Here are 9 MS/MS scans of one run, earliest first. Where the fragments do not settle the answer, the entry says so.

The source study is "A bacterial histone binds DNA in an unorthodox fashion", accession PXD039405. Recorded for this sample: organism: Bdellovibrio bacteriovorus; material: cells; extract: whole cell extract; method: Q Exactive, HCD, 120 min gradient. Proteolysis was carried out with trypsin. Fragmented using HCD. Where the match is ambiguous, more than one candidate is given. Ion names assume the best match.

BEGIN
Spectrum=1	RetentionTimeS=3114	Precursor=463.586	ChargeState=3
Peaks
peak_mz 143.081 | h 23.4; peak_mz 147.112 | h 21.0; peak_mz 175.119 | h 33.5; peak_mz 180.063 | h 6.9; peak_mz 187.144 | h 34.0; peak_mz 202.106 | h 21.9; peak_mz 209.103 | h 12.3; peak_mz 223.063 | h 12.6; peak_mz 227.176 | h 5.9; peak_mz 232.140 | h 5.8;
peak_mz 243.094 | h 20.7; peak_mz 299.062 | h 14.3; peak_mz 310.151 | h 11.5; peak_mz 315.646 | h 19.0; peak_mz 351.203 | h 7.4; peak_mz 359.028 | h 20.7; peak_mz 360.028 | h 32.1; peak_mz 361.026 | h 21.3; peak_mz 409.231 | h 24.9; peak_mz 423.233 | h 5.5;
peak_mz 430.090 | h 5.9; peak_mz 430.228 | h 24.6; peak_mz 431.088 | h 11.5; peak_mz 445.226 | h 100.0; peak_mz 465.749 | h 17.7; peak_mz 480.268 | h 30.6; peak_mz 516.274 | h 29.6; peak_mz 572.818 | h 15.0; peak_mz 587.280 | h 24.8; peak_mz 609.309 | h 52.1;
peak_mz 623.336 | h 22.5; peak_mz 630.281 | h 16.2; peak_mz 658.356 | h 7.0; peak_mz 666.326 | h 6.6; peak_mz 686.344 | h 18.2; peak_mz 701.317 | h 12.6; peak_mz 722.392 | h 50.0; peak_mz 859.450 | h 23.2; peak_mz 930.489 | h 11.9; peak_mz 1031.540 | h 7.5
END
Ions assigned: [(175.119, "y1 +R"), (409.231, "y3 +PH"), (480.268, "y4 +A"), (609.309, "y5 +E"), (722.392, "y6 +I"), (859.450, "y7 +H"), (430.228, "y7 2+"), (930.489, "y8 +A"), (465.749, "y8 2+"), (1031.540, "y9 +T"), (516.274, "y9 2+"), (572.818, "y10 2+ +L"), (623.336, "y11 2+ +T"), (143.081, "b2 +AA"), (209.103, "AH internal"), (310.151, "TAH internal"), (423.233, "LTAH internal")]
Proposed sequence: AATLTAHIEAPHR at M+1
Confidence: very strong
Other possibilities: nothing close
Modified residues: none; Theoretical neutral mass: 1386.7368 Da; Backbone bonds with an ion: 10 of 12; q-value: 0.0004; Precursor neutral mass: 1387.736 Da (M+1 peak); Stretches of unproven order: P11-H12

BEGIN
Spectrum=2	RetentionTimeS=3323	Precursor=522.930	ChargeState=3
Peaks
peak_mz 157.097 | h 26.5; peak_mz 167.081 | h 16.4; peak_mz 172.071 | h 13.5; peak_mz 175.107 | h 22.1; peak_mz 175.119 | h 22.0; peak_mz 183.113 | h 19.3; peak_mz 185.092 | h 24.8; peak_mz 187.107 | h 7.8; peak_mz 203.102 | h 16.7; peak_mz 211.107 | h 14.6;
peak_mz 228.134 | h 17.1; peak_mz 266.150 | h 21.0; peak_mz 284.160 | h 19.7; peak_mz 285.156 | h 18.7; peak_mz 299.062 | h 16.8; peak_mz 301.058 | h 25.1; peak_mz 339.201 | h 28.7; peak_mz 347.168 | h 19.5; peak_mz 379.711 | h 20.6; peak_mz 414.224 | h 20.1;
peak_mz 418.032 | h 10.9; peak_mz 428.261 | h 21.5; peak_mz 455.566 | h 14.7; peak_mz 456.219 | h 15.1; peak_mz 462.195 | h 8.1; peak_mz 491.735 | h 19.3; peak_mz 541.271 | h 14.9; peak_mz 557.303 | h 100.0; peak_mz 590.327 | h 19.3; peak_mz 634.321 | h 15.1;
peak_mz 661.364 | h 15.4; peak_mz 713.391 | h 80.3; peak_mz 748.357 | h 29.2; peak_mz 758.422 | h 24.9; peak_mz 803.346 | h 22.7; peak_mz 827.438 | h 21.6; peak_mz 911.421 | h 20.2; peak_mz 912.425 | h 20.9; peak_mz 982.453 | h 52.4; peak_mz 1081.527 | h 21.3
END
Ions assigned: [(175.119, "y1 +R"), (347.168, "y3 +GD"), (462.195, "y4 +D"), (748.357, "y6 +TK[+57.0215]"), (911.421, "y7 +Y"), (456.219, "y7 2+"), (982.453, "y8 +A"), (491.735, "y8 2+"), (1081.527, "y9 +V"), (541.271, "y9 2+"), (634.321, "y11 2+ +SV"), (455.566, "y12 3+ +P"), (203.102, "b2 +TT"), (185.092, "b2-H2O"), (175.107, "a2"), (266.150, "PSV-H2O internal"), (284.160, "PSV internal"), (912.425, "y7 iso1")]
Proposed sequence: TTPSVVAYTK[+57.0215]DGDR
Confidence: moderate
Other possibilities: nothing close
Precursor neutral mass: 1565.768 Da

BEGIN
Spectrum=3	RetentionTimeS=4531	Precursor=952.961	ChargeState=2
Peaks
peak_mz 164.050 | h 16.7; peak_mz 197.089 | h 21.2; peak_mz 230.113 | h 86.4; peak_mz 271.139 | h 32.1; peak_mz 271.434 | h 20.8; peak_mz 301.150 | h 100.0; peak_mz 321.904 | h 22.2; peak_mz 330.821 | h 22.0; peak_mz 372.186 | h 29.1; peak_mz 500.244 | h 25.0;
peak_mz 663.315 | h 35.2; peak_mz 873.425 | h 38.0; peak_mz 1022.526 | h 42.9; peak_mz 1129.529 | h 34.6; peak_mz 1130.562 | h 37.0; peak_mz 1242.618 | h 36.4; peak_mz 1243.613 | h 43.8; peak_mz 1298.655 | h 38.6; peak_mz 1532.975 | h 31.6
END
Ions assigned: [(873.425, "y8"), (1129.529, "y11 +AAN"), (1242.618, "y12 +I"), (230.113, "b2 +TQ"), (301.150, "b3 +A"), (372.186, "b4 +A"), (500.244, "b5 +Q"), (663.315, "b6 +Y"), (271.139, "QAA internal"), (1243.613, "y12 iso1")]
Proposed sequence: TQAAQYIAANP[+15.9949]GEVC[+57.0215]PAK
Confidence: very weak
Other possibilities: nothing close
Precursor neutral mass: 1903.907 Da

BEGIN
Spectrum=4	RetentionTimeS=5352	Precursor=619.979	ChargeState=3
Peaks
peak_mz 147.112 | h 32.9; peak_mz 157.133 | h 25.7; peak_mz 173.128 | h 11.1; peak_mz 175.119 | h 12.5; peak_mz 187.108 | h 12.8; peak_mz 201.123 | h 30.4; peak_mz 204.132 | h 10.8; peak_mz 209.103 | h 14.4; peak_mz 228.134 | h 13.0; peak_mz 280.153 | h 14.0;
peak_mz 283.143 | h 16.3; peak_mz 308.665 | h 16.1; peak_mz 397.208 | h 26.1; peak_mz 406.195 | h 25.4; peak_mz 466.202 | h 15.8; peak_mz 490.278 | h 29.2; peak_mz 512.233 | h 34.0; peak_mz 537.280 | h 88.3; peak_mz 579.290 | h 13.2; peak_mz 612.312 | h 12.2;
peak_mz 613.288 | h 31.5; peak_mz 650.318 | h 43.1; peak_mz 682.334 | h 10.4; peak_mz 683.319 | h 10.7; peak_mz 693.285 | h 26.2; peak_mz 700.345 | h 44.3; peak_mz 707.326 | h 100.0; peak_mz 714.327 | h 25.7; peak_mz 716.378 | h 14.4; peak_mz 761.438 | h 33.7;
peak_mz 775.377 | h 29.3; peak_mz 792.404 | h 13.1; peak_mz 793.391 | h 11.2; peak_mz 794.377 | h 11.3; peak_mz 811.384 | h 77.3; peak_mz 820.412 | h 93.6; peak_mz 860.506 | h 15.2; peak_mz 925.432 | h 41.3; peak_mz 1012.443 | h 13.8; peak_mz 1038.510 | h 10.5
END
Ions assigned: [(147.112, "y1 +K"), (397.208, "y3 +SY"), (512.233, "y4 +N[+0.9840]"), (613.288, "y5 +T"), (714.327, "y6 +T"), (811.384, "y7 +P"), (406.195, "y7 2+"), (925.432, "y8 +N"), (1038.510, "y9 +I"), (209.103, "b2 +HA"), (490.278, "b5 +PAL"), (650.318, "b6 +C[+57.0215]"), (707.326, "b7 +G"), (820.412, "b8 +I"), (228.134, "IN internal")]
Proposed sequence: HAPALC[+57.0215]GIINPTTN[+0.9840]SYK
Confidence: very strong
Other possibilities: nothing close
Modified residues: carbamidomethylation on C6 and deamidation on N14; Theoretical neutral mass: 1856.9091 Da; Backbone bonds with an ion: 12 of 16; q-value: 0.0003; Precursor neutral mass: 1856.915 Da; Stretches of unproven order: H1-A2, P3-L5, S15-Y16

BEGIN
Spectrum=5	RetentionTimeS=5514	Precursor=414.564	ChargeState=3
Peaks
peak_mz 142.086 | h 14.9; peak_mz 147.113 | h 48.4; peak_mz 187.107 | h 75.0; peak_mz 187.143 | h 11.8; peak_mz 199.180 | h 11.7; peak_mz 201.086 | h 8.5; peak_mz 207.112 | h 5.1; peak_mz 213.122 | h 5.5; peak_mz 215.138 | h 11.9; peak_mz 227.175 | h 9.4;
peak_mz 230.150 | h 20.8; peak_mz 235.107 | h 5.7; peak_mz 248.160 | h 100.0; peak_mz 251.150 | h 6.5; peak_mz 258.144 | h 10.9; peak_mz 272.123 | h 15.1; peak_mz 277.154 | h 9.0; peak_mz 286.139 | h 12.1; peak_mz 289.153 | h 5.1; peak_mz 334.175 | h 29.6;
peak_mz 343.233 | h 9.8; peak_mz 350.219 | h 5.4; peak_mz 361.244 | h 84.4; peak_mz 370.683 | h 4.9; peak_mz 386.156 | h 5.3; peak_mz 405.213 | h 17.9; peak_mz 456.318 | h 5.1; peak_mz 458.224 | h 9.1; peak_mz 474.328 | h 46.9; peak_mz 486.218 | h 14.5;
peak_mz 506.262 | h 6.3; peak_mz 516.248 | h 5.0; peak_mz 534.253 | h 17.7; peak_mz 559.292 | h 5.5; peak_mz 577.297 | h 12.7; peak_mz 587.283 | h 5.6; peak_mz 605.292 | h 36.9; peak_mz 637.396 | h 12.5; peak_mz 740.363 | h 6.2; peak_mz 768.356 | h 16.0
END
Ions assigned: [(147.113, "y1 +K"), (248.160, "y2 +T"), (361.244, "y3 +L"), (474.328, "y4 +I"), (637.396, "y5 +Y"), (334.175, "b2 +FK[+58.0055]"), (405.213, "b3 +A"), (534.253, "b4 +E"), (605.292, "b5 +A"), (768.356, "b6 +Y"), (230.150, "y2-H2O"), (343.233, "y3-H2O"), (456.318, "y4-H2O"), (516.248, "b4-H2O"), (587.283, "b5-H2O"), (506.262, "a4"), (577.297, "a5"), (740.363, "a6"), (187.143, "LT-CO internal"), (199.180, "IL-CO internal"), (201.086, "AE internal"), (207.112, "AY-CO internal"), (215.138, "LT internal"), (227.175, "IL internal"), (235.107, "AY internal"), (258.144, "K[+58.0055]A internal"), (272.123, "AEA internal"), (277.154, "YI internal"), (458.224, "K[+58.0055]AEA internal")]
Proposed sequence: FK[+58.0055]AEAYILTK
Confidence: moderate
Other possibilities: nothing close
Precursor neutral mass: 1240.670 Da

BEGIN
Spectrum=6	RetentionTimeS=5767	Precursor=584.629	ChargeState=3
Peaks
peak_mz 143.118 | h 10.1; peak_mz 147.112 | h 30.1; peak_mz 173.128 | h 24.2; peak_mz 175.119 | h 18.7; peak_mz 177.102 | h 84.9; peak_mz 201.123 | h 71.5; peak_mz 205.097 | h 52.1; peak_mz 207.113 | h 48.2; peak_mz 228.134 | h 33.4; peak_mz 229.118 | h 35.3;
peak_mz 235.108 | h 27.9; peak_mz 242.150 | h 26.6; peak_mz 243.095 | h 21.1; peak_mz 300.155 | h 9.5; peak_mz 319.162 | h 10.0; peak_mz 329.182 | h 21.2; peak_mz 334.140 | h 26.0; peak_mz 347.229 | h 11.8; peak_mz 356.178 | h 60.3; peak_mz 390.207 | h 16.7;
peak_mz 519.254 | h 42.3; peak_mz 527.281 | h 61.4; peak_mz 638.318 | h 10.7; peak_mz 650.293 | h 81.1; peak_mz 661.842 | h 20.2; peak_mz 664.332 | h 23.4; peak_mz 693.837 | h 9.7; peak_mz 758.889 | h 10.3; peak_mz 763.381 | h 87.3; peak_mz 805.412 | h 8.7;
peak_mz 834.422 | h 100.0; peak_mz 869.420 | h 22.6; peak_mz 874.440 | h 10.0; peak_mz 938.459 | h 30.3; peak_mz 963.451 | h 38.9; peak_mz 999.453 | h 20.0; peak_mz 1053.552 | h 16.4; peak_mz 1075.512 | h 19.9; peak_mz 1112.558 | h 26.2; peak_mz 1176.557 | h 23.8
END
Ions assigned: [(147.112, "y1 +K"), (347.229, "y3 +SL"), (938.459, "y8"), (1075.512, "y9 +H"), (1176.557, "y10 +T"), (638.318, "y11 2+ +V"), (758.889, "y13 2+ +LQ"), (235.108, "b2 +FS"), (1112.558, "y10-CH4SO"), (693.837, "y12-NH3 2+"), (207.113, "a2")]
Proposed sequence: FSLQVTHTDDM[+15.9949]ISLK at M+1
Confidence: very strong
Other possibilities: nothing close
Modified residues: oxidation on M11; Theoretical neutral mass: 1749.8607 Da; Backbone bonds with an ion: 7 of 14; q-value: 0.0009; Precursor neutral mass: 1750.865 Da (M+1 peak); Stretches of unproven order: F1-S2, L3-Q4, T8-I12, S13-L14

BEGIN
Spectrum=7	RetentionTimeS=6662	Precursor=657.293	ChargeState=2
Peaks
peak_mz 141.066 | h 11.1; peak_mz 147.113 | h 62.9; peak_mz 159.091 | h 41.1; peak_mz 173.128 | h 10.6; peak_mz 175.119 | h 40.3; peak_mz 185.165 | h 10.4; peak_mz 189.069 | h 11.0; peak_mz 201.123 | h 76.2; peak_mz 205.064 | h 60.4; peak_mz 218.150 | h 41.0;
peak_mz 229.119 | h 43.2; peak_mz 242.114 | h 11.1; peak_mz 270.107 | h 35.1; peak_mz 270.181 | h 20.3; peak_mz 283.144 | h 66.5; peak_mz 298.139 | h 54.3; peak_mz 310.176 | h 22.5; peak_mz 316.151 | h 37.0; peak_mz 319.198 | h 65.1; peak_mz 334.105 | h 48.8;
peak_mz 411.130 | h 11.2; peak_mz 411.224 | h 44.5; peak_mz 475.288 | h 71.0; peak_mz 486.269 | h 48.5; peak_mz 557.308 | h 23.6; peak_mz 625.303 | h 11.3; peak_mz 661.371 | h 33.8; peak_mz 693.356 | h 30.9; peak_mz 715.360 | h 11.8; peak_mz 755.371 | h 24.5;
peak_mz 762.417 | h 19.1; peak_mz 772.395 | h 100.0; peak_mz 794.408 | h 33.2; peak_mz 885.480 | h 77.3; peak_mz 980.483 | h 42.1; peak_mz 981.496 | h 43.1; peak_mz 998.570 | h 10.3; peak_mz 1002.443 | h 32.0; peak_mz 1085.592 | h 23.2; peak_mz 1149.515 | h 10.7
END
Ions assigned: [(147.113, "y1 +K"), (218.150, "y2 +A"), (319.198, "y3 +T"), (475.288, "y5 +GV"), (693.356, "y6 +W[+31.9898]"), (794.408, "y7 +T"), (980.483, "y8 +W"), (205.064, "b2 +M[+15.9949]G"), (334.105, "b3 +E"), (201.123, "y2-NH3"), (1149.515, "y10-NH3"), (141.066, "b2-CH4SO"), (270.107, "b3-CH4SO"), (159.091, "imm(W)")]
Proposed sequence: M[+15.9949]GEWTW[+31.9898]GVTAK
Confidence: weak
Other possibilities: M[+15.9949]GEW[+31.9898]TWGVTAK, very weak
These differ only in where the modification sits.
Precursor neutral mass: 1312.571 Da

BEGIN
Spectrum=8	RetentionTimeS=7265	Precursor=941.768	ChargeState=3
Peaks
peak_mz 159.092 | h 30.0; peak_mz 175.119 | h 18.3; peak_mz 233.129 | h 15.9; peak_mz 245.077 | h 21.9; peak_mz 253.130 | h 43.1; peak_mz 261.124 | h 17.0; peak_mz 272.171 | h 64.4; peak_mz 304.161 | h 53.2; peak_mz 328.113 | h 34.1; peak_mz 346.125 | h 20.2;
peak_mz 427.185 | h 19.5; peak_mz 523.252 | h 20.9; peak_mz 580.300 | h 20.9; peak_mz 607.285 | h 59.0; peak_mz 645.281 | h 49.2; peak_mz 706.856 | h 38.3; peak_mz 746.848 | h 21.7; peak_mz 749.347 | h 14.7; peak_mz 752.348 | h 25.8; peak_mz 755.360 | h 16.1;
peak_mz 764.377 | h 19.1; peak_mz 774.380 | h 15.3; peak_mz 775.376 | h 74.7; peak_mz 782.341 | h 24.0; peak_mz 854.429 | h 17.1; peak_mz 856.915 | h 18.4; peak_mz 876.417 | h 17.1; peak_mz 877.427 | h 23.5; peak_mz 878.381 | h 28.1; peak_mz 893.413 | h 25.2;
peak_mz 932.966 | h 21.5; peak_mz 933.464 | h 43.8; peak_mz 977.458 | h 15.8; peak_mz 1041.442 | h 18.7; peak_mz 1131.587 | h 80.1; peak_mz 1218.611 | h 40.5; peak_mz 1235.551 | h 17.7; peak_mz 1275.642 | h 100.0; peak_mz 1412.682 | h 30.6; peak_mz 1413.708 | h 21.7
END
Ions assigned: [(253.130, "y2 +PH"), (607.285, "y6"), (775.376, "y8 +PA"), (876.417, "y9 +T"), (1235.551, "y12 +TEE"), (245.077, "b2 +DE"), (346.125, "b3 +T"), (328.113, "b3-H2O"), (427.185, "b4-H2O"), (755.360, "b8-H2O"), (854.429, "b9-H2O"), (523.252, "PAPEGA internal"), (877.427, "y9 iso1")]
Proposed sequence: DETVTGVAVVAEDETATEETPAPEGAPH at M+1
Confidence: strong
Other possibilities: nothing close
Modified residues: none; Theoretical neutral mass: 2821.2778 Da; Backbone bonds with an ion: 7 of 27; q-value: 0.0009; Precursor neutral mass: 2822.282 Da (M+1 peak); Stretches of unproven order: D1-E2, V4-A16, T17-E19, P21-A22, P23-A26, P27-H28

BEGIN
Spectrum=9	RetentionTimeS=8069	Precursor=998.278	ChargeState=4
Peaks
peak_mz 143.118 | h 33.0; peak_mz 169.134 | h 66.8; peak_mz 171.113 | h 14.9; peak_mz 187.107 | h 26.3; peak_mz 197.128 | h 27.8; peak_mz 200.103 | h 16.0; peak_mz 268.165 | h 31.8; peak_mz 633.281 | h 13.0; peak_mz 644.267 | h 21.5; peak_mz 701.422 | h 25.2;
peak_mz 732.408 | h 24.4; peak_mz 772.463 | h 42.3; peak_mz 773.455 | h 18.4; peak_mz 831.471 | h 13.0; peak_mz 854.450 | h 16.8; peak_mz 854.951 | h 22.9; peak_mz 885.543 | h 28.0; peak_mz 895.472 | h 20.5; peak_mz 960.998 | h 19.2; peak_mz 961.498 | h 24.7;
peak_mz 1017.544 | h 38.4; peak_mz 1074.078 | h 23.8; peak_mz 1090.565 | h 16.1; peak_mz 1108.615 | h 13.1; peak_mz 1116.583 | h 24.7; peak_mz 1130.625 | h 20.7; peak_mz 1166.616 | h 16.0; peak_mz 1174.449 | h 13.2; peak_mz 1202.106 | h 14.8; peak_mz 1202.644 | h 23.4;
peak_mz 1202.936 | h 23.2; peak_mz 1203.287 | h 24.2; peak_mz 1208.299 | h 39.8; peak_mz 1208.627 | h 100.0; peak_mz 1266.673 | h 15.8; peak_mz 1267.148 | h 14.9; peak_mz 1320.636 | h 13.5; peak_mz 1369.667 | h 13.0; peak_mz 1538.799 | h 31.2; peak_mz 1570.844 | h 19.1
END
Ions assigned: [(701.422, "y6"), (772.463, "y7 +A"), (885.543, "y8 +I"), (1570.844, "y15"), (854.450, "y16 2+ +H"), (960.998, "y19 2+ +GGV"), (1017.544, "y20 2+ +L"), (1074.078, "y21 2+ +I"), (1130.625, "y22 2+ +L"), (1208.299, "y34 3+"), (171.113, "b2 +GL"), (268.165, "b3 +P"), (895.472, "y17-NH3 2+"), (143.118, "a2"), (854.951, "y16 2+ iso1"), (961.498, "y19 2+ iso1"), (1208.627, "y34 3+ iso1")]
Proposed sequence: GLPVPAWHFNNNGPEVLILGGVHGDEVEGVIAAQELLK at M+1
Confidence: weak
Other possibilities: GLPVPAWHFNNN[+0.9840]GPEVLILGGVHGDEVEGVIAAQELLK, very weak
Either deamidation, or the instrument picked a heavier isotope.
Precursor neutral mass: 3989.083 Da (M+1 peak)